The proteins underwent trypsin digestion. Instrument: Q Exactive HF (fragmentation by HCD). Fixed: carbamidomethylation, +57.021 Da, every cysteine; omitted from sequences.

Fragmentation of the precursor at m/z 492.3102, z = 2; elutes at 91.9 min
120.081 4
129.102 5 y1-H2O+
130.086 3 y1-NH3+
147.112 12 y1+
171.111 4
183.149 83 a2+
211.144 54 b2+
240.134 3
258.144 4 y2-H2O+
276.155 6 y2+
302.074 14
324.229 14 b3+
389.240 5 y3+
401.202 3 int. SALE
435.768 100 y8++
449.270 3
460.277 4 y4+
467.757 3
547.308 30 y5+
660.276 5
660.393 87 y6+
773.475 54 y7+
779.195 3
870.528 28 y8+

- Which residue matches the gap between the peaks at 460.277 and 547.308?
  Spacing 87.031 -> serine (S), residue mass 87.032.

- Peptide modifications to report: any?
  No, there is none to report.

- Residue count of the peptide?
  It has 9 residues.

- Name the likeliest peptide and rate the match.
  LPILSALEK
Confidence in the match: 99%